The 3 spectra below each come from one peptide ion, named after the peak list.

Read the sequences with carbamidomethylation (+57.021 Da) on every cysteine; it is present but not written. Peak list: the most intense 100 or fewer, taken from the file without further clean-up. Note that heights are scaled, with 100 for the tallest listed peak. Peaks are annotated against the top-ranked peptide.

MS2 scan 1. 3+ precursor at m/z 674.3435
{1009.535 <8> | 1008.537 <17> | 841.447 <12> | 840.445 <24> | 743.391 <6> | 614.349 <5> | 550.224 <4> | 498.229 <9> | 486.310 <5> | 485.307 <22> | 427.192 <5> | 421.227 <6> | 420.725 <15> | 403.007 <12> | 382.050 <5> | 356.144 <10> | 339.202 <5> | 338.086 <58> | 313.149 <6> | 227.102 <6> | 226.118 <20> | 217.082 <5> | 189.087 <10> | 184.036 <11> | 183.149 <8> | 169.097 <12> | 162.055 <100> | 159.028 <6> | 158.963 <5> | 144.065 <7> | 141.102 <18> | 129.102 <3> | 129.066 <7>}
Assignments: y4 = 485.307, y5 +E = 614.349, y6 +E = 743.391, y7 +P = 840.445, y7(2+) = 420.725, y9 +PA = 1008.537, b2 +DT = 217.082, y1-18 = 129.102, a2 = 189.087, internal PQS = 313.149, internal PQL = 339.202, internal PEE = 356.144, internal PQSN = 427.192, internal PQSNA = 498.229, y7(2+) isotope = 421.227, y4 isotope = 486.310, y7 isotope = 841.447, y9 isotope = 1009.535
Top hit: DTPQSNAVSIPAPEEPQLK
P(correct): 90%
Close rivals: none in contention
Chemical formula: C87H141N23O32; Calculated monoisotopic mass: 2020.0113 Da; Matched intensity: 38%; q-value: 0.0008; Organism: Rattus norvegicus

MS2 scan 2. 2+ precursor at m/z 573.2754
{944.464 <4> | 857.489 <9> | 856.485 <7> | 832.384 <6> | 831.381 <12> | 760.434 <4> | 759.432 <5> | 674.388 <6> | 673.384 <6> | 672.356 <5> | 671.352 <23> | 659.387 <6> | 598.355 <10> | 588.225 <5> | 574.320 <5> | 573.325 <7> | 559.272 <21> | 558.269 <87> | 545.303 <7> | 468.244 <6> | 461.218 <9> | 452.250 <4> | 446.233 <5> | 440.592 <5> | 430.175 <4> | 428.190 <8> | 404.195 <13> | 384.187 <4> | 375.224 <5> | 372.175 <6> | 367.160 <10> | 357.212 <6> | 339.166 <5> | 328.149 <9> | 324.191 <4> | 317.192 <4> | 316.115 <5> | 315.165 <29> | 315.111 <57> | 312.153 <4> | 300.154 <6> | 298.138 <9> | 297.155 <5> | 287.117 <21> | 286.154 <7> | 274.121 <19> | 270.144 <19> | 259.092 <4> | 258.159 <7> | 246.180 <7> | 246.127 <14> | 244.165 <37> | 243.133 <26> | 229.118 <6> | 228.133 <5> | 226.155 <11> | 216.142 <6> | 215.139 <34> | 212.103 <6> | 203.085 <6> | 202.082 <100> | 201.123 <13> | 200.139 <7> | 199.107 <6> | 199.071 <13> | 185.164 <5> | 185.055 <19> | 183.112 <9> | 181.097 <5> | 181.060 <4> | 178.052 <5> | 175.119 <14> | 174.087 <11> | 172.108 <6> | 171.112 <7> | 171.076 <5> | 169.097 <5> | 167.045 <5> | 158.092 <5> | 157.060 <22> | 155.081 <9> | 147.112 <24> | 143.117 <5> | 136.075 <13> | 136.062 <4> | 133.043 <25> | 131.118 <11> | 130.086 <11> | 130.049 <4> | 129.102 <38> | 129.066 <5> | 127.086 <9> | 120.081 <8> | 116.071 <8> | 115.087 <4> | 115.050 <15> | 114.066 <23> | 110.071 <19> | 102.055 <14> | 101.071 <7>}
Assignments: y1 +K = 147.112, y2 +P = 244.165, y3 +C = 404.195, y4 +G = 461.218, y5 +P = 558.269, y6 +L = 671.352, y7 +C = 831.381, y8 +L = 944.464, b2 +SN = 202.082, b3 +L = 315.165, y1-18 = 129.102, y1-17 = 130.086, y2-18 = 226.155, b2-17 = 185.055, b3-18 = 297.155, b3-17 = 298.138, a2 = 174.087, internal PGC = 315.111, imm. C(cam) = 133.043, b2 isotope = 203.085, internal PGC isotope = 316.115, y5 isotope = 559.272, y6 isotope = 672.356, y7 isotope = 832.384
Top hit: SNLCLPGCPK
P(correct): 99%
Close rivals: none in contention
Chemical formula: C47H80N14O15S2; Calculated monoisotopic mass: 1144.5369 Da; Matched intensity: 47%; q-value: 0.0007

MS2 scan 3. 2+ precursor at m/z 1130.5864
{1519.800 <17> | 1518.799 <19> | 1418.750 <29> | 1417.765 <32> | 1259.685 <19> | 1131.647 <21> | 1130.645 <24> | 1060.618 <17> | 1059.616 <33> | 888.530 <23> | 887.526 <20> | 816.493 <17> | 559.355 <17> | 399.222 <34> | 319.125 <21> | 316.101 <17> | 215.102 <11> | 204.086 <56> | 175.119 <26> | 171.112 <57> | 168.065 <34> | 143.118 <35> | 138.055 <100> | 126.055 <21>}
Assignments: y1 +R = 175.119, y5 = 559.355, y8 +TGV = 816.493, y9 +A = 887.526, y11 +TA = 1059.616, y13 +EA = 1259.685, y15 +GT = 1417.765, y16 +T = 1518.799, b2 +AV = 171.112, b4 +LD = 399.222, a2 = 143.118, internal DV = 215.102, y11 isotope = 1060.618, y16 isotope = 1519.800
Top hit: AVLDVDETGTEATAATGVATVIR
P(correct): 90%
Close rivals: none in contention
Chemical formula: C95H162N26O37; Calculated monoisotopic mass: 2259.1594 Da; Matched intensity: 50%; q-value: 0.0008; Organism: Rattus norvegicus

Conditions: Sample: Rattus norvegicus. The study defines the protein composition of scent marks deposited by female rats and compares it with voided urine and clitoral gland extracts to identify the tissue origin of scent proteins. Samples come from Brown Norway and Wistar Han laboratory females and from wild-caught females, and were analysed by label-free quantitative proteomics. Peptides were produced with trypsin as the protease.